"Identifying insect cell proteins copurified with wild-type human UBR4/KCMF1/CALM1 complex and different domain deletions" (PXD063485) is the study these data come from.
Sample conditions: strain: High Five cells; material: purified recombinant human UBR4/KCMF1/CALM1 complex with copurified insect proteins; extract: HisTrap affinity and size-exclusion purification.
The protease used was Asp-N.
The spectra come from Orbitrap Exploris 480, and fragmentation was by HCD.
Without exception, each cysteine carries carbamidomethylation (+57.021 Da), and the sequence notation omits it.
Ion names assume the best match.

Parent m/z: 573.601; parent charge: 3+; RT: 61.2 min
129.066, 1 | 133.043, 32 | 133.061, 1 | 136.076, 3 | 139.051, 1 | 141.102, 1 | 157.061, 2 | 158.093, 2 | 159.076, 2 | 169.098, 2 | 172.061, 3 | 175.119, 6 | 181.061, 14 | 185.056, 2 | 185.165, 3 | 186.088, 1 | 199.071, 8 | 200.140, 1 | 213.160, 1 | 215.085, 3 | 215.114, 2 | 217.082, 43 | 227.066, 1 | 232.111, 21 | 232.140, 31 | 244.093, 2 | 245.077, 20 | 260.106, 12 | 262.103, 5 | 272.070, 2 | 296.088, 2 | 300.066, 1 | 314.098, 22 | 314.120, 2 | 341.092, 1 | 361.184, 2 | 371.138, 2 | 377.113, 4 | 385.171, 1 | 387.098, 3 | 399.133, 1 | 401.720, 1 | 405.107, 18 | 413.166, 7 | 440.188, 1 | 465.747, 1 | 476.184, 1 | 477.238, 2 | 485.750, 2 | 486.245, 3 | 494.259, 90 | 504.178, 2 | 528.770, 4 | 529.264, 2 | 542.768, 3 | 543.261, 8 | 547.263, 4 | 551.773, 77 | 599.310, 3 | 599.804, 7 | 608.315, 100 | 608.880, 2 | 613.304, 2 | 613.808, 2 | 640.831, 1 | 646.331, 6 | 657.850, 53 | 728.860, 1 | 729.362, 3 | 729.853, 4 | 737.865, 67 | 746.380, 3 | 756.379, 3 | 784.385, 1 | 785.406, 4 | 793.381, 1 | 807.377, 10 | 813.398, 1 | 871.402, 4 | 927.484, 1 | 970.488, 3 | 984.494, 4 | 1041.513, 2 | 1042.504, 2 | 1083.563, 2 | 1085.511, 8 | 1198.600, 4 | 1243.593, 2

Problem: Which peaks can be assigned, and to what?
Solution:
175.12  y1 +R
232.14  y2 +G
361.18  y3 +E
547.26  y4 +W
646.33  y5 +V
401.72  y6++ +R
465.75  y7++ +Q
494.26  y8++ +G
551.77  y9++ +N[+0.9840]
608.32  y10++ +I
657.85  y11++ +V
737.87  y12++ +C
245.08  b2 +DE
405.11  b3 +C
504.18  b4 +V
158.09  y1-NH3
215.11  y2-NH3
785.41  y6-NH3
970.49  y8-NH3
485.75  y8-NH3++
1085.51  y9-NH3
542.77  y9-H2O++
543.26  y9-NH3++
1198.60  y10-NH3
599.31  y10-H2O++
599.80  y10-NH3++
728.86  y12-H2O++
793.38  y13-H2O++
227.07  b2-H2O
387.10  b3-H2O
217.08  a2
377.11  a3
476.18  a4
185.17  int. VI-CO
186.09  int. GQ
213.16  int. VI
232.11  int. CV-CO
260.11  int. CV
133.04  imm. C(cam)

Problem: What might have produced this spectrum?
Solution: DECVIN[+0.9840]GQRVWEGR, very high

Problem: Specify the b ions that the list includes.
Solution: b2, b3 and b4.

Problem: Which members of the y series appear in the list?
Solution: y1, y2, y3, y4, y5, y6, y7, y8, y9, y10, y11 and y12.

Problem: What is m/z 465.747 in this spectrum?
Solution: What appears at m/z 465.747 is y7++, namely the last 7 residues (QRVWEGR), charge 2+.